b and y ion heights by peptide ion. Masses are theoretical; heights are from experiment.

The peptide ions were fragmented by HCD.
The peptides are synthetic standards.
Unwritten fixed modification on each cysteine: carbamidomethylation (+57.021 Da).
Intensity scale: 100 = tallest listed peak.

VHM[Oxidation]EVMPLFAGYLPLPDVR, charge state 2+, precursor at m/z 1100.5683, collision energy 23
175.119 11 y1
237.135 24 b2
274.187 42 y2
384.170 12 b3
486.267 35 y4
513.213 15 b4
599.351 1 y5
612.281 59 b5
696.404 72 y6
743.321 100 b6
809.488 22 y7
840.374 2 b7
953.458 11 b8
972.551 5 y8
982.505 11 y17^2
1029.573 22 y9
1051.034 10 y18^2
1171.564 15 b10
1228.585 2 b11
1247.678 11 y11
1391.649 8 b12
1457.815 52 y13
1504.733 20 b13
1588.856 14 y14
1687.924 3 y15
1714.870 2 b15
1926.949 2 b17
1964.002 2 y17

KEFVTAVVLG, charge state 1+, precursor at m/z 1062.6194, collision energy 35
189.123 3 y2
258.145 33 b2
405.213 28 b3
504.282 44 b4
605.329 18 b5
676.366 79 b6
775.435 100 b7
874.503 48 b8
987.587 15 b9

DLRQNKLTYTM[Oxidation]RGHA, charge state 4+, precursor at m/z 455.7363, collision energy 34
227.114 100 y2
229.118 12 b2
284.135 6 y3
344.663 13 y6^2
378.208 8 b9^3
378.212 8 b6^2
385.219 35 b3
426.195 15 y7^2
434.754 42 b7^2
440.236 38 y4
476.719 59 y8^2
485.277 19 b8^2
513.278 31 b4
533.261 34 y9^2
568.970 6 y14^3
627.321 48 b5
688.320 32 y6
755.416 33 b6
851.383 11 y7

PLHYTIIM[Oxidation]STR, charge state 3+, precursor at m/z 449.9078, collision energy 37
175.119 54 y1
211.144 8 b2
255.621 2 y4^2
256.137 3 b4^2
276.167 19 y2
306.661 24 b5^2
348.203 82 b3
363.199 100 y3
363.203 100 b6^2
510.234 89 y4
511.266 29 b4
569.290 4 y9^2
612.314 49 b5
623.318 38 y5
725.398 15 b6
736.402 3 y6
838.482 2 b7

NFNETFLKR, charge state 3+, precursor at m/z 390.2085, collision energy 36
152.111 1 y2^2
175.119 100 y1
208.653 9 y3^2
262.119 9 b2
282.187 33 y4^2
303.214 84 y2
332.711 16 y5^2
397.232 4 y6^2
416.298 94 y3
563.366 76 y4
664.414 57 y5
793.457 21 y6
907.500 6 y7

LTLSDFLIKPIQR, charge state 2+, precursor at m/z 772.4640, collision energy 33
175.119 18 y1
215.139 40 b2
303.178 6 y2
328.223 2 b3
377.750 1 y6^2
415.255 4 b4
416.262 3 y3
434.292 3 y7^2
507.827 17 y8^2
513.314 100 y4
530.282 8 b5
565.340 6 y9^2
608.856 20 y10^2
641.409 73 y5
665.398 24 y11^2
677.350 11 b6
715.922 15 y12^2
754.493 63 y6
790.435 6 b7
867.577 35 y7
903.519 1 b8
1014.646 22 y8
1129.673 15 y9
1216.705 24 y10
1241.750 1 b11
1329.789 9 y11
1369.809 1 b12
1430.837 1 y12

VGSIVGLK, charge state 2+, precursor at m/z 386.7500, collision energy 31
147.113 26 y1
157.097 14 b2
244.129 5 b3
260.197 13 y2
317.218 26 y3
357.213 6 b4
416.287 26 y4
529.371 4 y5
616.403 28 y6
673.424 100 y7

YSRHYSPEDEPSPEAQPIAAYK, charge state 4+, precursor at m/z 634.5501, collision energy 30
147.113 3 y1
310.176 8 y2
331.697 19 y6^2
381.213 6 y3
397.683 7 b6^2
407.204 3 b3
446.209 1 b7^2
452.250 16 y4
483.541 3 b12^3
510.730 4 b8^2
544.293 32 y10^2
565.334 6 y5
568.244 35 b9^2
582.585 2 b15^3
632.765 69 b10^2
636.335 1 y12^2
662.387 100 y6
681.291 15 b11^2
707.326 14 b5
724.807 61 b12^2
790.446 8 y7
794.358 23 b6
837.855 41 b14^2
861.483 21 y8
873.374 11 b15^2
937.403 6 b16^2
990.525 6 y9
1020.453 5 b8
1087.578 9 y10
1135.480 10 b9
1264.523 16 b10
1448.608 1 b12

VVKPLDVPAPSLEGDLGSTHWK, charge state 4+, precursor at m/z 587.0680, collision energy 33
147.113 7 y1
199.144 13 b2
286.153 1 y4^2
326.705 8 b6^2
327.239 4 b3
329.669 3 y5^2
333.192 25 y2
358.180 9 y6^2
376.239 7 b7^2
377.181 1 y10^3
414.722 12 y7^2
424.292 1 b4
424.766 9 b8^2
460.284 2 b9^2
470.251 13 y3
472.235 1 y8^2
476.237 37 y13^3
499.916 1 y14^3
500.746 4 y9^2
532.267 9 y15^3
537.376 2 b5
552.327 1 b11^2
565.267 6 y10^2
571.299 7 y4
621.809 10 y11^2
652.403 46 b6
658.331 9 y5
665.325 12 y12^2
713.852 100 y13^2
715.352 45 y6
749.370 9 y14^2
751.471 45 b7
797.897 15 y15^2
828.436 12 y7
919.561 6 b9
943.463 4 y8
1000.485 20 y9
1129.527 13 y10
1242.611 6 y11
1329.643 5 y12
1426.696 3 y13

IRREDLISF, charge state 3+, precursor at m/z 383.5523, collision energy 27
166.086 54 y1
253.118 17 y2
270.192 1 b2
278.172 1 b4^2
335.685 100 b5^2
392.227 51 b6^2
448.769 48 b7^2
479.286 2 y4
492.285 56 b8^2
670.363 1 b5
783.447 2 b6

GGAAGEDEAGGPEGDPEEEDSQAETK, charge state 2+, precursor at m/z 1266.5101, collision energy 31
147.113 4 y1
186.087 8 b3
248.160 23 y2
257.124 8 b4
314.146 5 b5
377.203 13 y3
443.188 9 b6
448.240 25 y4
558.215 11 b7
576.299 6 y5
663.331 26 y6
687.258 14 b8
758.295 16 b9
778.358 18 y7
815.317 12 b10
830.845 3 y15^2
859.355 4 y16^2
872.338 12 b11
887.866 1 y17^2
907.400 15 y8
923.385 2 y18^2
1036.443 14 y9
1098.433 9 b13
1138.452 3 y22^2
1155.455 2 b14
1165.485 2 y10
1262.538 100 y11
1270.482 20 b15
1377.565 8 y12
1434.587 19 y13
1496.577 2 b17
1563.629 1 y14
1660.682 20 y15
1717.703 11 y16
1774.725 15 y17
1845.762 6 y18

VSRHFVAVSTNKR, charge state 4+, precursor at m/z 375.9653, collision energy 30
152.111 1 y2^2
175.119 38 y1
187.108 4 b2
209.132 5 y3^2
240.638 15 b4^2
259.656 8 y4^2
292.175 1 y8^3
303.172 26 y5^2
303.214 31 y2
314.172 65 b5^2
341.198 3 y9^3
343.209 28 b3
352.706 19 y6^2
363.706 55 b6^2
386.884 1 y10^3
388.225 35 y7^2
399.224 95 b7^2
417.257 44 y3
437.759 10 y8^2
438.918 2 y11^3
448.759 16 b8^2
467.928 16 y12^3
480.268 50 b4
492.275 6 b9^2
511.293 1 y9^2
518.305 32 y4
579.823 1 y10^2
605.337 100 y5
627.336 29 b5
704.405 28 y6
726.405 7 b6
775.442 30 y7
797.442 18 b7
874.510 1 y8
896.510 2 b8

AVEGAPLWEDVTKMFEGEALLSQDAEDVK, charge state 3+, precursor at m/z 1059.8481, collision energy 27
147.113 12 y1
171.113 32 b2
246.181 16 y2
300.155 8 b3
357.177 19 b4
361.208 12 y3
428.214 51 b5
490.251 7 y4
525.267 4 b6
561.288 14 y5
638.351 8 b7
676.315 13 y6
752.362 2 y14^2
764.379 3 b14^2
804.373 17 y7
824.430 8 b8
825.896 2 y15^2
837.913 2 b15^2
891.405 74 y8
891.417 74 y16^2
902.435 4 b16^2
953.473 4 b9
955.464 7 y17^2
995.467 6 b18^2
1004.490 46 y9
1005.988 6 y18^2
1030.985 10 b19^2
1055.522 3 y19^2
1087.527 8 b20^2
1113.036 5 y20^2
1117.573 24 y10
1167.568 4 b11
1177.557 10 y21^2
1188.611 16 y11
1268.616 4 b12
1270.597 12 y22^2
1327.139 5 y23^2
1374.675 18 y13
1375.665 100 y24^2
1411.184 5 y25^2
1439.694 14 y26^2
1503.717 6 y14
1504.216 13 y27^2
1650.786 4 y15
1781.826 3 y16

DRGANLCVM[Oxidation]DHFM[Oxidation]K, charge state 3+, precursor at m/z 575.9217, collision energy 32
147.113 11 y1
257.622 3 b5^2
272.135 2 b2
289.641 8 y4^2
294.148 13 y2
314.164 23 b6^2
347.155 2 y5^2
394.179 3 b7^2
420.673 9 y6^2
441.217 15 y3
470.207 7 y7^2
514.237 100 b5
550.222 2 y8^2
578.276 17 y4
627.321 95 b6
643.274 16 b11^2
693.302 14 y5
716.808 10 b12^2
787.352 47 b7
790.326 9 b13^2
840.338 23 y6
886.420 18 b8
939.406 19 y7
1033.455 6 b9
1099.437 7 y8
1148.482 7 b10